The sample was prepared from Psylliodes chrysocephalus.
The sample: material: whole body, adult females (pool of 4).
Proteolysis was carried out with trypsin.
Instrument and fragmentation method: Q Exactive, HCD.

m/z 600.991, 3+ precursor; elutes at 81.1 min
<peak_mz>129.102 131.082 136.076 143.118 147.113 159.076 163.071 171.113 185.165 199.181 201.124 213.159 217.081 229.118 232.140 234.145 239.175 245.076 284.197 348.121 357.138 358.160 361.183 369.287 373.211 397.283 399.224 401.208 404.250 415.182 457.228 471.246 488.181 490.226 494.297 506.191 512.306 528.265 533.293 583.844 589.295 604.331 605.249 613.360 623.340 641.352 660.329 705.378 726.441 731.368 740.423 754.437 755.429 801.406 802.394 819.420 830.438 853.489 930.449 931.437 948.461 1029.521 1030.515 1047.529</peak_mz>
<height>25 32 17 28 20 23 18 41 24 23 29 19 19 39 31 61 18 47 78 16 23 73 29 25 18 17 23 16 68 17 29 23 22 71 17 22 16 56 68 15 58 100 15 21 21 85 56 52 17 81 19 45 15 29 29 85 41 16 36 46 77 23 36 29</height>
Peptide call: LGLIDEIVENTAEGLSK, confident
Calculated monoisotopic mass: 1799.9517 Da | Matched intensity: 66% | Cleavages seen: 14 of 16 | Taxon: Psylliodes chrysocephalus
Identified fragments: 129.102: y1-H2O, 143.118: a2, 147.113: y1, 171.113: b2, 185.165: internal IV-CO, 201.124: internal LS, 213.159: internal IV, 217.081: internal DE-CO, 229.118: internal ID, 234.145: y2, 245.076: internal DE, 284.197: b3, 358.160: internal IDE, 369.287: a4, 397.283: b4, 399.224: internal GLID, 401.208: y8-H2O++, 404.250: y4, 457.228: internal DEIV, 471.246: internal LIDE, 494.297: b5-H2O, 512.306: b5, 533.293: y5, 604.331: y6, 613.360: a6, 623.340: b6-H2O, 641.352: b6, 705.378: y7, 726.441: a7, 754.437: b7, 801.406: y8-H2O, 802.394: y8-NH3, 819.420: y8, 930.449: y9-H2O, 931.437: y9-NH3, 948.461: y9, 1029.521: y10-H2O, 1047.529: y10